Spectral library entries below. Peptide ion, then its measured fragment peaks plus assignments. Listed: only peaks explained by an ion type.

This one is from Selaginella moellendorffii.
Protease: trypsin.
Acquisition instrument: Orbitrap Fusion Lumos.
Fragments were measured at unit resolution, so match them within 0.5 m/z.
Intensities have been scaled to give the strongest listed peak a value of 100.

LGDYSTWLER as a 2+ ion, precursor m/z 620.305
417.28	11	y(3)
421.31	12	a(4)
449.23	15	b(4)
536.46	10	b(5)
603.31	50	y(4)
604.31	14	y(4) iso1
611.50	100	precursor-H2O^2+
704.52	30	y(5)
705.36	8	y(5) iso1
791.60	62	y(6)
792.67	17	y(6) iso1
954.73	21	y(7)
1065.75	12	b(9)
1069.79	13	y(8)
1126.83	9	y(9)
Match confidence: very high, 99%

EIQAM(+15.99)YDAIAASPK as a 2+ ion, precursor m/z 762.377
331.32	20	y(3)
353.30	14	b(3)-H2O
424.36	16	b(4)-H2O
473.40	26	y(5)
571.43	19	b(5)-H2O
641.49	64	y(12)^2+
724.60	21	a(6)
752.71	100	b(6)
772.66	20	y(8)
920.68	25	b(8)-H2O
935.73	57	y(9)
936.65	20	y(9) iso1
1082.78	31	y(10)
1083.76	14	y(10) iso1
1104.74	14	b(10)-H2O
1105.67	17	b(10)-NH3
1153.79	49	y(11)
1154.81	18	y(11) iso1
1175.83	25	b(11)-H2O
1193.84	17	b(11)
Match confidence: very high, 98%